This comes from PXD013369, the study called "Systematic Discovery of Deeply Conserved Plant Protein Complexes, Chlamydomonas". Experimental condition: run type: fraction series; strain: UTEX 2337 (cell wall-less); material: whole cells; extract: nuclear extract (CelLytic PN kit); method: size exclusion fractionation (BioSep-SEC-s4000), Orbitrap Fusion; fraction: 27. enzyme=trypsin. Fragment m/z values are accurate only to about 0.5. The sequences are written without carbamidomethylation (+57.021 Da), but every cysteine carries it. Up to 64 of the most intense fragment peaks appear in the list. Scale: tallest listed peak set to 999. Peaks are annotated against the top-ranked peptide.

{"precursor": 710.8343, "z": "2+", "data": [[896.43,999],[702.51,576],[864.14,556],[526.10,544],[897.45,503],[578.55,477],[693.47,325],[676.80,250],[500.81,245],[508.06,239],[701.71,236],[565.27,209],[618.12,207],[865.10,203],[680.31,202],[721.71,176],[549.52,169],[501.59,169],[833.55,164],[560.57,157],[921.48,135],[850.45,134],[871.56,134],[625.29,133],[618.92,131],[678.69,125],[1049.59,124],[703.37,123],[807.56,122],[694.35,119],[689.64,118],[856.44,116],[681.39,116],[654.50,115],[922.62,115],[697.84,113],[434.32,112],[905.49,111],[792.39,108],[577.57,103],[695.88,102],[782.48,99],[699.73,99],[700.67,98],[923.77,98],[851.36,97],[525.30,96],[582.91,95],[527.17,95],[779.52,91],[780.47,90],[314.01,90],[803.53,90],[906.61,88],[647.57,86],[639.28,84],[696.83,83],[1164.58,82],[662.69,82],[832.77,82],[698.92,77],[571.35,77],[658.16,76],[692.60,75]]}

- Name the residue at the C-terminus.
  It is lysine (K).

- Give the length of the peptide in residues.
  Number of residues: 13.

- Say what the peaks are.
  434.32 y3 +MRK, 565.27 y4 +M, 680.31 y5 +D, 779.52 y6 +V, 850.45 y7 +A, 921.48 y8 +A, 1049.59 y9 +Q, 525.30 y9++, 1164.58 y10 +D, 582.91 y10++, 571.35 b6, 856.44 b9 +AVD, 625.29 b7-NH3, 701.71 precursor-H2O++, 681.39 y5 iso1

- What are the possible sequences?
  NAADQAAVDMMRK - 99%

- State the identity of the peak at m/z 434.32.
  The signal at m/z 434.32 is annotated y3: the last 3 residues (MRK), charge 1+.

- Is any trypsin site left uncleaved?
  1; cleavage was missed after R12.